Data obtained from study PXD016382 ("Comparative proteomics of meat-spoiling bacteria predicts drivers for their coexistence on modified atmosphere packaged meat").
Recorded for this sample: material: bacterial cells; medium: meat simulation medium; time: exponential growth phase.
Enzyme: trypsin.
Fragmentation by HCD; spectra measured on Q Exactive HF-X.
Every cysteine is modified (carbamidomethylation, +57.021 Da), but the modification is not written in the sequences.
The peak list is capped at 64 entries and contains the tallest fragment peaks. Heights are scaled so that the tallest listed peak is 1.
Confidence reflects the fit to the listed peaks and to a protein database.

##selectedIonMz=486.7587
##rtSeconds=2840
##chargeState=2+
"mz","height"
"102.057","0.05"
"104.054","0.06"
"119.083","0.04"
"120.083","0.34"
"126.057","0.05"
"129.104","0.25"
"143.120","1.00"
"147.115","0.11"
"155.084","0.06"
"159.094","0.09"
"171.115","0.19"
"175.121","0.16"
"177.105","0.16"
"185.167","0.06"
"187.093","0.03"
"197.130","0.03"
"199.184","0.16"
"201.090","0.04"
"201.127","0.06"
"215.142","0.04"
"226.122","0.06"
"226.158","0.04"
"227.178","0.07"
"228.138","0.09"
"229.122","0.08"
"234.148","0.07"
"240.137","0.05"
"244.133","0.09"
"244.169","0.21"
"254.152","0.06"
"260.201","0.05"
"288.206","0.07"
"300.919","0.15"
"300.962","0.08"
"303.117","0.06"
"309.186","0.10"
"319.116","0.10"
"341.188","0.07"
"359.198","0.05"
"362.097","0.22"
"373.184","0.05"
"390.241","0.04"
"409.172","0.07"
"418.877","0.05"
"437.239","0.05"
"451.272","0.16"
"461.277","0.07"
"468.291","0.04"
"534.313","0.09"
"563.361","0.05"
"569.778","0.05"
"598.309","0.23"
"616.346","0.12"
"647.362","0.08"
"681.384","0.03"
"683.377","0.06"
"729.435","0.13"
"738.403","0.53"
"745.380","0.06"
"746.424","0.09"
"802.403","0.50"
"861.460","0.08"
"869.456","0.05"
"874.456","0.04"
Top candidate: GIGFM[Oxidation]YIR
Match probability: 99%
Lower-ranked matches: none
Elemental formula: C45H69N11O11S; Monoisotopic mass: 971.4899 Da; Precursor mass error: +13.3 ppm; Backbone bonds with an ion: 6 of 7; Protein match: Cysteine desulfurase family protein (RAK27_16265, A0AAW9JX89); Residues: 208-215; Species: Carnobacterium maltaromaticum; Residues whose order the peaks leave open: G1-I2
Peak labels: 104.05 [imm(M)], 120.08 [imm(F)], 143.12 [a2], 171.12 [b2], 175.12 [y1], 228.14 [b3], 288.21 [y2], 451.27 [y3], 534.31 [y4-64], 598.31 [y4], 681.38 [y5-64], 738.40 [y6-64], 745.38 [y5], 802.40 [y6]